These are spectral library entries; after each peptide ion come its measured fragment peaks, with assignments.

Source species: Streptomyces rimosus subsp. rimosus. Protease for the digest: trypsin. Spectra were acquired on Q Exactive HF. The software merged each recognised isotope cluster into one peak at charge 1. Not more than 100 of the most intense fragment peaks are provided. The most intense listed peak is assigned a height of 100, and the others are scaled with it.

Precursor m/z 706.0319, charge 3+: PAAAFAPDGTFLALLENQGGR
157.134	10	int LA-CO
159.075	15	int GT
159.090	17	?
162.091	4	?
169.098	11	b2
169.134	7	?
171.113	6	?
173.129	5	?
175.120	15	y1
183.149	5	?
185.129	12	int LA
185.165	4	?
187.106	6	?
187.145	17	?
197.129	9	?
199.181	10	int LL-CO
201.124	6	?
211.145	5	?
213.087	4	int PD
215.102	5	?
215.140	13	int LE-CO
227.139	5	?
227.175	7	int LL
229.118	4	?
233.165	6	int FL-CO
240.135	14	b3
243.133	5	int LE
261.161	5	int FL
267.109	6	?
272.162	14	?
288.136	8	?
289.163	10	y3
298.174	6	?
298.211	5	int LAL
311.172	11	b4
330.131	5	?
353.145	11	?
355.198	8	?
362.181	5	?
373.209	12	?
380.194	12	?
382.203	6	?
400.197	5	y4-NH3
417.222	10	y4
430.245	5	a5
450.217	6	?
458.243	18	b5
479.264	5	y9^2
493.280	7	?
501.286	7	a6
506.287	15	?
514.235	7	y5-NH3
523.750	4	?
529.280	40	b6
531.265	45	y5
541.279	7	?
557.334	10	?
626.333	16	b7
631.307	5	int PDGTFL
642.282	7	?
643.278	8	y6-NH3
660.307	95	y6
684.340	4	?
688.344	7	?
702.344	7	?
720.419	9	?
739.423	6	?
755.436	4	?
756.352	8	?
769.409	6	?
773.391	100	y7
784.420	4	?
787.422	4	?
798.384	5	b9
812.409	18	?
833.509	6	?
881.417	56	b10-H2O
886.476	64	y8
899.424	23	b10
913.457	22	?
925.503	5	?
940.505	5	?
941.477	5	?
957.514	72	y9
966.496	4	?
998.538	7	?
1017.542	5	?
1026.545	19	?
1028.485	41	b11-H2O
1043.642	19	?
1046.496	45	b11
1055.581	12	?
1070.595	23	y10
1139.614	5	?
1159.582	21	b12
1166.605	12	?
1184.615	39	?
1230.619	10	b13
1297.696	10	?
1375.722	4	?
P(correct): 99%

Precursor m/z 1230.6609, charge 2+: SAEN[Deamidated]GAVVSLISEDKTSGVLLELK
175.120	8	?
209.104	4	?
227.177	2	int LI
243.134	3	int LE
244.093	5	int N[Deamidated]GA
260.197	12	y2
274.188	2	?
288.120	5	b3
315.168	4	?
327.133	3	?
343.163	11	int N[Deamidated]GAV
355.127	4	?
356.219	4	int LLE
371.232	5	y3-H2O
373.138	4	int AEN[Deamidated]G
387.191	2	?
389.241	6	y3
426.202	5	?
442.162	2	b5-H2O
442.233	4	?
454.195	5	?
460.169	3	b5
495.186	3	?
502.325	11	y4
503.212	3	a6
513.198	12	b6-H2O
529.265	3	?
531.207	13	b6
584.274	2	?
585.255	3	?
602.286	6	?
612.266	12	b7-H2O
615.410	13	y5
630.275	21	b7
640.298	3	?
670.396	4	?
711.332	6	b8-H2O
729.345	14	b8
747.346	4	?
767.444	35	?
771.503	6	y7
798.369	3	b9-H2O
804.381	3	?
812.393	3	?
858.540	7	y8
866.497	4	y16^2
911.457	6	b10-H2O
917.471	5	?
929.465	4	b10
930.505	7	?
943.499	3	?
959.579	9	y9
1030.568	10	?
1031.552	8	?
1042.557	4	b11
1046.557	5	?
1087.113	11	y21^2
1087.664	14	y10
1133.567	3	?
1143.628	3	?
1145.605	12	?
1159.597	6	?
1197.587	8	?
1202.700	7	y11
1213.628	3	?
1216.628	5	?
1258.684	10	?
1263.650	5	?
1272.665	6	?
1280.632	6	?
1331.754	8	y12
1357.747	6	?
1400.777	3	y13-H2O
1418.779	62	y13
1450.757	4	?
1472.801	4	?
1486.807	5	?
1520.778	4	?
1531.865	37	y14
1557.841	12	?
1628.854	6	?
1629.879	3	?
1644.960	9	y15
1697.920	3	?
1713.986	3	y16-H2O
1715.907	25	?
1731.983	64	y16
1831.043	50	y17
1833.067	4	?
1886.019	8	?
1930.107	12	y18
1930.125	7	?
1940.942	9	?
2041.143	9	y20-NH3
2058.180	23	y20
2302.265	6	y22
2353.295	4	?
2442.301	13	?
2461.308	100	?
2917.535	7	?
P(correct): 99%

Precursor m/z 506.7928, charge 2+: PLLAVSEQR
71.069	5	?
72.082	25	V immonium
74.061	12	?
83.061	2	?
84.045	6	E-H2O immonium
84.082	8	?
86.097	52	L/I immonium
101.072	12	Q immonium
102.055	2	E immonium
110.072	19	?
112.088	4	R-NH3 immonium
115.087	6	?
116.071	2	?
120.081	7	?
127.088	4	?
129.103	11	?
130.066	5	?
130.087	6	?
132.081	2	?
136.076	16	?
141.103	6	?
143.081	3	?
143.119	5	int AV-CO
147.113	10	?
154.098	2	?
155.082	5	?
157.134	4	int LA-CO
158.093	4	y1-NH3
159.092	8	?
159.113	8	int VS-CO
169.098	7	int VS-H2O
169.134	3	?
170.060	2	?
171.113	4	int AV
172.108	2	?
173.128	2	?
175.120	28	y1
182.093	2	?
183.077	1	?
183.150	97	a2
185.128	4	int LA
186.123	1	?
187.108	3	int VS
187.145	15	?
191.079	2	?
197.129	3	?
199.108	3	?
199.181	4	int LL-CO
200.104	2	?
201.124	2	?
204.134	2	?
211.145	72	b2
215.140	54	?
223.107	2	?
226.119	5	?
227.175	3	int LL
232.141	3	?
235.145	2	?
240.135	6	?
244.166	7	?
249.161	2	?
263.140	3	?
282.181	3	?
283.141	2	?
286.152	7	y2-NH3
294.181	2	?
301.188	4	?
303.178	21	y2
311.208	2	?
316.187	2	?
324.229	17	b3
357.250	5	?
367.271	2	a4
395.266	9	b4
432.220	2	y3
473.294	2	?
482.277	2	?
497.292	3	?
502.225	3	y4-NH3
519.254	23	y4
561.300	10	?
580.244	2	?
581.342	2	?
586.374	3	?
600.331	2	?
618.322	29	y5
672.331	2	y6-NH3
674.386	6	?
689.360	63	y6
727.398	2	?
757.372	2	?
767.423	4	?
785.417	2	y7-NH3
798.440	6	?
802.444	100	y7
812.489	2	?
825.439	4	?
844.488	4	?
915.529	32	y8
1013.531	9	?
P(correct): 99%